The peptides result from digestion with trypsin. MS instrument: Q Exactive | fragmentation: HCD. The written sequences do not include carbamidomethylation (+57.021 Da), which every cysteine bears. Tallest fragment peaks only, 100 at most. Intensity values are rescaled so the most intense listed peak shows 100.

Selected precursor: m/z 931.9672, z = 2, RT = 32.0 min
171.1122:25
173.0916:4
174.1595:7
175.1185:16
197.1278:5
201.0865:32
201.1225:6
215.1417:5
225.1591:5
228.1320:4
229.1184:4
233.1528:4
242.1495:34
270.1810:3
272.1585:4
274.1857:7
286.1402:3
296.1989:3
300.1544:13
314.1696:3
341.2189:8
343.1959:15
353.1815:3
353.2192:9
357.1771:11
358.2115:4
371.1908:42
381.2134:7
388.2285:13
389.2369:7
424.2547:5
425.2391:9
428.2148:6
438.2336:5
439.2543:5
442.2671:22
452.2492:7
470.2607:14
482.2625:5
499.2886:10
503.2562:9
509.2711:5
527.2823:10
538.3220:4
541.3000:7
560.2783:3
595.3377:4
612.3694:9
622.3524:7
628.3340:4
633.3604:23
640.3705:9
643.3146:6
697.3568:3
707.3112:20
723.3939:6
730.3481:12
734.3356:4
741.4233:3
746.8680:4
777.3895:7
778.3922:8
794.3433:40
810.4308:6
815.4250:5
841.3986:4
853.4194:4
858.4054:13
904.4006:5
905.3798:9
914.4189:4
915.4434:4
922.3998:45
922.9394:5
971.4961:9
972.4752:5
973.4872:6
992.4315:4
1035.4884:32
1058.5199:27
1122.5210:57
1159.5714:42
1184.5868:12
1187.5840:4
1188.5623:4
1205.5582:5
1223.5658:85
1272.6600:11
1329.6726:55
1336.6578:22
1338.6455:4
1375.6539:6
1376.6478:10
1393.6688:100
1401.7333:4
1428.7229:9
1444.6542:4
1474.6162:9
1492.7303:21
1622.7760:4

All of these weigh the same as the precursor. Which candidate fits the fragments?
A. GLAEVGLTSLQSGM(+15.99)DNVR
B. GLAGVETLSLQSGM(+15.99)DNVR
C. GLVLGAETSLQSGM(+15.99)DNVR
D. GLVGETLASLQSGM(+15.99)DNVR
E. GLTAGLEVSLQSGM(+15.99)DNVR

Choice A, GLAEVGLTSLQSGM(+15.99)DNVR.

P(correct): 99%
Peak annotations: 171.1122 [b2], 173.0916 [internal AE-CO], 175.1185 [y1], 201.0865 [internal AE], 201.1225 [internal SL], 229.1184 [internal EV], 242.1495 [b3], 270.1810 [internal VGL], 272.1585 [internal GLT], 274.1857 [y2], 286.1402 [internal EVG], 300.1544 [internal AEV], 314.1696 [internal LAE], 343.1959 [a4], 353.1815 [b4-H2O], 357.1771 [internal AEVG], 371.1908 [b4], 388.2285 [y3], 442.2671 [a5], 452.2492 [b5-H2O], 470.2607 [b5], 499.2886 [a6], 503.2562 [y4], 509.2711 [b6-H2O], 527.2823 [b6], 612.3694 [a7], 622.3524 [b7-H2O], 640.3705 [b7], 643.3146 [y6-CH4SO], 707.3112 [y6], 723.3939 [b8-H2O], 730.3481 [y7-CH4SO], 746.8680 [y14^2+], 794.3433 [y7], 810.4308 [b9-H2O], 858.4054 [y8-CH4SO], 904.4006 [y8-H2O], 905.3798 [y8-NH3], 922.3998 [y8], 1035.4884 [y9], 1058.5199 [y10-CH4SO], 1122.5210 [y10], 1159.5714 [y11-CH4SO], 1205.5582 [y11-H2O], 1223.5658 [y11], 1329.6726 [y13-CH4SO], 1336.6578 [y12], 1375.6539 [y13-H2O], 1376.6478 [y13-NH3], 1393.6688 [y13], 1492.7303 [y14]